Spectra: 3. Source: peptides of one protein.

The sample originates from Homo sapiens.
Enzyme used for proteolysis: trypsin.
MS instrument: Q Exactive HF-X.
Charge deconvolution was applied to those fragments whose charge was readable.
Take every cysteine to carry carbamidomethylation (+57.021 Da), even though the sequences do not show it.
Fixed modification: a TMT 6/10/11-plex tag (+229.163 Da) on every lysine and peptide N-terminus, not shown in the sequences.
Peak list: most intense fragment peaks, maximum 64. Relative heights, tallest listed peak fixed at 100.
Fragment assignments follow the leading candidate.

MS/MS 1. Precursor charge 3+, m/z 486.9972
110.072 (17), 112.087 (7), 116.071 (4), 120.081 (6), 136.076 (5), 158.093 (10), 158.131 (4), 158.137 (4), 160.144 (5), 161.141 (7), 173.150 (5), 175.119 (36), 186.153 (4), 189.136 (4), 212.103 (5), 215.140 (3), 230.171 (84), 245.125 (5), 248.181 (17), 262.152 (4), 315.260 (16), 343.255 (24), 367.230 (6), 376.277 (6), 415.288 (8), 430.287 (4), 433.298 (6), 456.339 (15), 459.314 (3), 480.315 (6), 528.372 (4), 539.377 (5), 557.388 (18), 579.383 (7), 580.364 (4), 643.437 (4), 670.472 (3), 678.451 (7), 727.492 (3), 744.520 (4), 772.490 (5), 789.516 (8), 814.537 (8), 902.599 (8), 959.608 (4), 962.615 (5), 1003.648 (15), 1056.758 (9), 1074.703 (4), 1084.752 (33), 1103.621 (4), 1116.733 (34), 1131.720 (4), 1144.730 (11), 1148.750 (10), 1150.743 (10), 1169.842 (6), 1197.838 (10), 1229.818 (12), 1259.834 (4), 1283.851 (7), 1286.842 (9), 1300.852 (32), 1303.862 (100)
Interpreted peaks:
175.119,y1
262.152,y2
789.516,y5
902.599,y6
1003.648,y7
1116.733,y8
343.255,b1
456.339,b2
557.388,b3
670.472,b4
727.492,b5
1084.752,b6
1197.838,b7
158.093,y1-NH3
245.125,y2-NH3
772.490,y5-NH3
539.377,b3-H2O
315.260,a1
1056.758,a6
1169.842,a7
528.372,int(LGK)
112.087,immonium R-NH3
230.171,intact tag
Candidate peptides:
1) ILTLGKLSR | 99%

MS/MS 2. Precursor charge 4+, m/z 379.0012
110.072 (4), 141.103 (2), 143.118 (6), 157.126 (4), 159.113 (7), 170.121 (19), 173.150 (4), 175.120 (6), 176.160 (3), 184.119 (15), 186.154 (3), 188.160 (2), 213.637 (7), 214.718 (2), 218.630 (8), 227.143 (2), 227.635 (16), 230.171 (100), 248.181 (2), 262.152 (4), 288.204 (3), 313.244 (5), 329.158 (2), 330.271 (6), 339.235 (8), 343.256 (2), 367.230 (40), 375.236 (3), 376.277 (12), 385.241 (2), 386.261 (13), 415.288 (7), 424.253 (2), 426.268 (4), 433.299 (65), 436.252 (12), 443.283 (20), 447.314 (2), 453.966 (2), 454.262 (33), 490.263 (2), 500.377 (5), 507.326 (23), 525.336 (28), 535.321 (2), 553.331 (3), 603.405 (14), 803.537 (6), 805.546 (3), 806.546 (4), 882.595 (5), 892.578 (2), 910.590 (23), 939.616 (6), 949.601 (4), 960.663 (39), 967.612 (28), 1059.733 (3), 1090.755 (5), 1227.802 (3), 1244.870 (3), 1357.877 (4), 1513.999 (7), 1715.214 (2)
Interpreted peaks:
376.277,y1
433.299,y2
603.405,y4
960.663,y5
1059.733,y6
367.230,b1
184.119,b1(2+)
454.262,b2
227.635,b2(2+)
553.331,b3
910.590,b4
967.612,b5
415.288,y2-H2O
436.252,b2-H2O
218.630,b2-H2O(2+)
535.321,b3-H2O
892.578,b4-H2O
949.601,b5-H2O
339.235,a1
426.268,a2
525.336,a3
882.595,a4
939.616,a5
110.072,immonium H
230.171,intact tag
Candidate peptides:
1) HSVKGLGK | 99%

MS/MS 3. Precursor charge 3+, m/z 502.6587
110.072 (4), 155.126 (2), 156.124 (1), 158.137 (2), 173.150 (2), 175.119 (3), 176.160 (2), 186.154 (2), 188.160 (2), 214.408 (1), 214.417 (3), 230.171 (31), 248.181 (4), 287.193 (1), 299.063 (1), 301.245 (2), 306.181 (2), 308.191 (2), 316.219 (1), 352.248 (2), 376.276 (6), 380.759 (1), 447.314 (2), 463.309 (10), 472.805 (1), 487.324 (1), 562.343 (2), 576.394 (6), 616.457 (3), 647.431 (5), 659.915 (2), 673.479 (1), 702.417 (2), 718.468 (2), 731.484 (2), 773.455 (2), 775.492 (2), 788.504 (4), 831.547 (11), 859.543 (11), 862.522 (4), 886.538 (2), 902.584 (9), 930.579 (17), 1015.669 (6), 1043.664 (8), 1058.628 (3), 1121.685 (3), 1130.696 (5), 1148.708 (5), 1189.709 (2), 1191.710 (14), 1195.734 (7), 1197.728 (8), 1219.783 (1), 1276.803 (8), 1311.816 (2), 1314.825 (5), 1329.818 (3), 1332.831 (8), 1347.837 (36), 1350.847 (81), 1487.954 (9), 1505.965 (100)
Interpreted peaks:
376.276,y1
463.309,y2
576.394,y3
647.431,y4
718.468,y5
775.492,y6
862.522,y7
1219.783,y8
287.193,b1
731.484,b3
788.504,b4
859.543,b5
930.579,b6
1043.664,b7
1130.696,b8
616.457,a2
831.547,a5
902.584,a6
1015.669,a7
1505.965,prec
230.171,intact tag
Candidate peptides:
1) GKSGAALSK | 99%

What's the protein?
Poly [ADP-ribose] polymerase 1 (PARP1, P09874).

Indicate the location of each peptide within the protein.
ILTLGKLSR (395-403), GKSGAALSK (497-505), HSVKGLGK (946-953).

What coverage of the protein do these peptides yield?
Out of 1014 residues, 26; that is 3%.